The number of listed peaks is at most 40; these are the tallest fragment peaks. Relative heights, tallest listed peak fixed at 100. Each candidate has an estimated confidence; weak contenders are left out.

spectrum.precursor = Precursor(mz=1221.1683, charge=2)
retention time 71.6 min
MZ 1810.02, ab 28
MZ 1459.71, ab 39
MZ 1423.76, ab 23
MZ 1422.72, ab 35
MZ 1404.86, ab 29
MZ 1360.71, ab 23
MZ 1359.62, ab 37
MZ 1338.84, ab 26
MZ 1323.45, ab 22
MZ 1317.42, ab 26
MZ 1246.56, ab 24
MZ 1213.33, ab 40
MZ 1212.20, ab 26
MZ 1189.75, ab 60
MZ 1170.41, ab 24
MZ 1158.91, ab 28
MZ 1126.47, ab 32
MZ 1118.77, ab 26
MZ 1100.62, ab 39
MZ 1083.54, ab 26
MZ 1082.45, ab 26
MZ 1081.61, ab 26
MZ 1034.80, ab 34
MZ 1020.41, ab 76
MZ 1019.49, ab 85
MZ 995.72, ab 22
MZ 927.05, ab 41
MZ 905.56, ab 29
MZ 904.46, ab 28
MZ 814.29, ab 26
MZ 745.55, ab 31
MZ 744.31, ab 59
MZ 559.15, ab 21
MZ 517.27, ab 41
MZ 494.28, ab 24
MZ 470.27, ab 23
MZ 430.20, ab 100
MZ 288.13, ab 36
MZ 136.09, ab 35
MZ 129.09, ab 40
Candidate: NKPATLSTGLVIQVPEYLSPGEK
Match probability: 90%
Theoretical neutral mass: 2440.3213 Da
Backbone bonds with an ion: 5 of 22
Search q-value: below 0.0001
Neutral mass: 2440.322 Da
Order not fixed by the main ion series: N1-V11, Q13-V14, P15-L18, P20-K23
Peak assignments: 430.20 y4, 517.27 y5, 1019.49 y9, 1246.56 y11, 1359.62 y12, 1422.72 b14, 129.09 y1-H2O, 904.46 y8-H2O, 494.28 b5-H2O, 1404.86 b14-H2O, 1212.20 p-H2O++, 136.09 immonium Y, 1360.71 y12 13C, 1423.76 b14 13C

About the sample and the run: Digestion protease: trypsin. Mass spectrometer: Orbitrap Fusion. Fragmentation method: HCD. Fragments were measured at unit resolution, so match them within 0.5 m/z.